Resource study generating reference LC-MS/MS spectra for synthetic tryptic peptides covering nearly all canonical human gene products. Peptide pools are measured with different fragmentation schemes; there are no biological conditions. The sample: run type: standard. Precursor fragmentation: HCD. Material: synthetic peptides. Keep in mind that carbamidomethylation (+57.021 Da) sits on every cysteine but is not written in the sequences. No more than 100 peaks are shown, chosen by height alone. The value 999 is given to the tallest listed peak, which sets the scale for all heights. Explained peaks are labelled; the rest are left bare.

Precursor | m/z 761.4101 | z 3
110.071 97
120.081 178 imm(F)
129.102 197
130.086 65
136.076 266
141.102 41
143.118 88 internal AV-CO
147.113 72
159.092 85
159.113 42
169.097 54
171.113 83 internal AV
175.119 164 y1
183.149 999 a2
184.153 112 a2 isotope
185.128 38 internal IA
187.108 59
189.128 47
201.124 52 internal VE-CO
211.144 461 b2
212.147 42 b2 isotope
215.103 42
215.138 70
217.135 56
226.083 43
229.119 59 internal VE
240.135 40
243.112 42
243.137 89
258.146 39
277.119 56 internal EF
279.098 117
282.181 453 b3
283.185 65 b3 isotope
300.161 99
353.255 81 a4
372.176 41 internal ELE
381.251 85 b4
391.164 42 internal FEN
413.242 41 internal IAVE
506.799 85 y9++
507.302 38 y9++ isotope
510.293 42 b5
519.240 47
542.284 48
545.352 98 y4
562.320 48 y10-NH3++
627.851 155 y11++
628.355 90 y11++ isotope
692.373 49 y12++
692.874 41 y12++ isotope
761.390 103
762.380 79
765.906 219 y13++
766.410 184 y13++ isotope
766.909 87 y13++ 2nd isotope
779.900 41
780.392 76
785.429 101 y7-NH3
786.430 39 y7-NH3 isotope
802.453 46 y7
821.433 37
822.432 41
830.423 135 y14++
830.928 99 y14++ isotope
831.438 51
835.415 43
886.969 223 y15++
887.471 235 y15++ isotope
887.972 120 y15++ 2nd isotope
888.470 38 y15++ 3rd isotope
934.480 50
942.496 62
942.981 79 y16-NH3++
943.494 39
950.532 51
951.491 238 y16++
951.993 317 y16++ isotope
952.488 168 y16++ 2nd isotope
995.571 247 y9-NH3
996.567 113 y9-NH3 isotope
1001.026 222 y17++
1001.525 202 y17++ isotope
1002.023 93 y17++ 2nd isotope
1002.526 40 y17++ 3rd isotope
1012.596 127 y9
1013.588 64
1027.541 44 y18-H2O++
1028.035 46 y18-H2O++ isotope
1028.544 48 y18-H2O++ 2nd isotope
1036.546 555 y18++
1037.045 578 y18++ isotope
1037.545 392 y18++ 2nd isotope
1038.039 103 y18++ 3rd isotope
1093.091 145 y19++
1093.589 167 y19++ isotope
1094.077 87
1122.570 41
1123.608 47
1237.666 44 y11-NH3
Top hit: PIAVELEFENQPLGAETRLR (firm, 99%)
Mods: none | Error: +0.8 ppm | Matched intensity: 78% | Bonds covered: 13 of 19 | Measured neutral mass: 2281.208 Da